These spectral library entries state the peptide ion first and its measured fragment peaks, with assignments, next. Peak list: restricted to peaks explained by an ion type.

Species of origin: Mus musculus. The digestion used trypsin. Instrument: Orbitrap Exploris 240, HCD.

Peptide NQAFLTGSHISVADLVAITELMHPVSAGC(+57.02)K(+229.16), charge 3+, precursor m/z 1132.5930
#1 110.071	38 immonium H
#2 120.081	4 immonium F
#3 226.082	9 b2-NH3
#4 230.170	13 whole tag
#5 235.118	4 HP internal
#6 243.108	31 b2
#7 269.107	5 MH internal
#8 282.119	4 GSH internal
#9 297.119	6 b3-NH3
#10 314.146	27 b3
#11 344.181	3 ITE internal
#12 376.276	11 y1
#13 433.219	3 a4
#14 461.214	10 b4
#15 474.262	4 y7^2
#16 533.786	8 y8-H2O^2
#17 536.306	5 y2
#18 593.327	14 y3
#19 664.367	10 y4
#20 675.347	3 b6
#21 721.358	12 b14^2
#22 751.397	19 y5
#23 777.899	4 b15^2
#24 850.467	5 y6
#25 862.949	4 b17^2
#26 947.517	100 y7
#27 956.456	3 b9
#28 1041.550	4 a10
#29 1066.563	7 y8-H2O
#30 1069.536	5 b10
#31 1084.574	17 y8
#32 1156.570	5 b11
#33 1215.622	5 y9
#34 1328.699	4 y10
#35 1441.712	4 b14
#36 1554.790	5 b15
#37 1558.791	4 y12
#38 1671.867	3 y13
Match confidence: 0.99